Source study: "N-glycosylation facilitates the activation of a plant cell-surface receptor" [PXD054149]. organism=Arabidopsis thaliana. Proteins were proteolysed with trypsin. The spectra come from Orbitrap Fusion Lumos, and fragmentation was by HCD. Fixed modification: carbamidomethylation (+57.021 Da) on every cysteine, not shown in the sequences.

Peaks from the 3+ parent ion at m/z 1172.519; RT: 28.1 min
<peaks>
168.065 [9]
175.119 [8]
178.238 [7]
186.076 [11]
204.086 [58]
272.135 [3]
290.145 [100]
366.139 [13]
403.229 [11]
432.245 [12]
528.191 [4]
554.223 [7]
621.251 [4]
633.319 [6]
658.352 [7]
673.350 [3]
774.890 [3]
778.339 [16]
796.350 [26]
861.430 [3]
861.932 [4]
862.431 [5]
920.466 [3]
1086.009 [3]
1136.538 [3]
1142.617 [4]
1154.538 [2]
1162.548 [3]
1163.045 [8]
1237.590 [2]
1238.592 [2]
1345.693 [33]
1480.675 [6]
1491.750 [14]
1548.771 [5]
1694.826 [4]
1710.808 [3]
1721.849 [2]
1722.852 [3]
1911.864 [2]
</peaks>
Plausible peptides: not identified